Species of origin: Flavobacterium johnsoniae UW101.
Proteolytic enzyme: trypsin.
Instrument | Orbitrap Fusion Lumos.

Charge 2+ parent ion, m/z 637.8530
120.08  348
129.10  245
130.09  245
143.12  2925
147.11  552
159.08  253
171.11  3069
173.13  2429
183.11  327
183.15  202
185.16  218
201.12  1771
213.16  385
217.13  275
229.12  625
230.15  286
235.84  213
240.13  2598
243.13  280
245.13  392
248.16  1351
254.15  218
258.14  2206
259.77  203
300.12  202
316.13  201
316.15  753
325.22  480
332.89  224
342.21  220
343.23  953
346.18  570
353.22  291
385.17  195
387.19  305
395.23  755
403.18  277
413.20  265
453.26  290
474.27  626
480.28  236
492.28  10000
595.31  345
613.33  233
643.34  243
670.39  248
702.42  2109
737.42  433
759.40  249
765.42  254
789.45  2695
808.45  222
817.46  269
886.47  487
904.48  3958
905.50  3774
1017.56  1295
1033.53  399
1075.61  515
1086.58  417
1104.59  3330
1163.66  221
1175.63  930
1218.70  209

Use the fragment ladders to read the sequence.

Taking the precursor at m/z 637.8530 with its charge of 2+, we get a neutral mass of 1273.691 Da.

Reading from the C-terminal end, the y series starts at water plus a proton (19.018):
y1 147.11: +128.09 = K
y2 248.16: +101.05 = T
y3 395.23: +147.07 = F
y4 492.28: +97.05 = P
y6 702.42: +210.14 = a mass that would fit L/I + P
y7 789.45: +87.03 = S
y8 904.48: +115.03 = D
y9 1017.56: +113.08 = L/I
y10 1104.59: +87.03 = S
y11 1175.63: +71.04 = A
Taking the last y ion from MH+ leaves 99.07 = V

The b series goes from the N-terminus, and its starting value is a proton (1.007):
b2 171.11: +170.10 = a mass that would fit A + V, or G + L/I
b3 258.14: +87.03 = S

Sequence with mass gaps: VASLDS<gap 210.14>PFTK. Any L could be I.

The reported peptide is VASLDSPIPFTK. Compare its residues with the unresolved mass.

210.14 Da is PI, whose residues add up to 210.137.
Its calculated mass is 1273.692 Da, and the precursor gives 1273.691.

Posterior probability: 0.99
Marked peaks:
- F immonium, 120.08
- y(1)-18, 129.10
- y(1)-17, 130.09
- a(2), 143.12
- y(1), 147.11
- AS internal, 159.08
- b(2), 171.11
- SL-28 internal, 173.13
- SL-18 internal, 183.11
- SL internal, 201.12
- PF-28 internal, 217.13
- LD internal, 229.12
- a(3), 230.15
- b(3)-18, 240.13
- PF internal, 245.13
- y(2), 248.16
- b(3), 258.14
- DSP internal, 300.12
- SLD internal, 316.15
- PFT internal, 346.18
- b(4)-18, 353.22
- ASLD internal, 387.19
- y(3), 395.23
- SLDS internal, 403.18
- LDSP internal, 413.20
- y(4)-18, 474.27
- y(4), 492.28
- y(6), 702.42
- b(8)-18, 765.42
- y(7), 789.45
- y(8)-18, 886.47
- y(8), 904.48
- y(9), 1017.56
- y(10)-18, 1086.58
- y(10), 1104.59
- y(11), 1175.63